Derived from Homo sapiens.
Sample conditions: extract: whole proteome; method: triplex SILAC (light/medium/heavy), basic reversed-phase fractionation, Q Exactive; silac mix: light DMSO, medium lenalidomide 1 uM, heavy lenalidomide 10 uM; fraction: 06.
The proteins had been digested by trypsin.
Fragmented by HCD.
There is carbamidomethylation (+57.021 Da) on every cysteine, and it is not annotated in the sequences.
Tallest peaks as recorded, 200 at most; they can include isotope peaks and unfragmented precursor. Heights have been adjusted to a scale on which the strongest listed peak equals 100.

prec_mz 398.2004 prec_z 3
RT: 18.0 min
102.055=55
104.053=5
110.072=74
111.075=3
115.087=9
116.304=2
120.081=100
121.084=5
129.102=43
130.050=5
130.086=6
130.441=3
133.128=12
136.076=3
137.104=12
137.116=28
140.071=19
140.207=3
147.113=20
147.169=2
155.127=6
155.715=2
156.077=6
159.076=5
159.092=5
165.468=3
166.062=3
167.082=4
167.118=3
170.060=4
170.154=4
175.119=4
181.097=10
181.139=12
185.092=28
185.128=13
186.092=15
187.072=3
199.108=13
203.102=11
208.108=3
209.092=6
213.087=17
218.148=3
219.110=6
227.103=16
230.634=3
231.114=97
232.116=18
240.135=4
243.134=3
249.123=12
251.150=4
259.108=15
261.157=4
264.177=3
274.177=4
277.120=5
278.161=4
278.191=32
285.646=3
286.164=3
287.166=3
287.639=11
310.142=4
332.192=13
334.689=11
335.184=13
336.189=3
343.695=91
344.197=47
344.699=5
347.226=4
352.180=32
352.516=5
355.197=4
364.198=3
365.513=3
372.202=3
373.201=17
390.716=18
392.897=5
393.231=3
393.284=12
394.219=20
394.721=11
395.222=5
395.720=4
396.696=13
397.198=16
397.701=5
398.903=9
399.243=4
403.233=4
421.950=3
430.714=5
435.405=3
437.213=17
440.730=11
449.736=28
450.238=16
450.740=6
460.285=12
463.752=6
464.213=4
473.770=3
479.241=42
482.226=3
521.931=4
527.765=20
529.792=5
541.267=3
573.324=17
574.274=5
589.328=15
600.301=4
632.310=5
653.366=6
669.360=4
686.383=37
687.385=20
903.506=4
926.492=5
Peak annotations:
y1 +K: 147.11
y2 +N: 261.16
y3 +A: 332.19
y4 +K: 460.29
y5 +E: 589.33
y6 +P: 686.38
y6(2+): 343.70
y7(2+) +T: 394.22
b2 +EF: 277.12
y1-H2O: 129.10
y1-NH3: 130.09
y5-H2O(2+): 286.16
y6-NH3: 669.36
y6-H2O(2+): 334.69
y6-NH3(2+): 335.18
y8-H2O(2+): 449.74
b2-H2O: 259.11
a1: 102.06
a2: 249.12
internal-PEK: 355.20
imm. F: 120.08
imm. F iso1: 121.08
y6(2+) iso1: 344.20
y6(2+) iso2: 344.70
y7(2+) iso1: 394.72
y7(2+) iso2: 395.22
y8-H2O(2+) iso1: 450.24
y8-H2O(2+) iso2: 450.74
y6 iso1: 687.39
Peptide call: EFETPEKANK, 0.99
Calculated monoisotopic mass: 1191.5772 Da; Mass error: +1.8 ppm; Intensity explained: 40%; From protein: Nucleolar protein 58 (NOP58, Q9Y2X3); Species: Homo sapiens; Order not shown by the fragments: E1-F2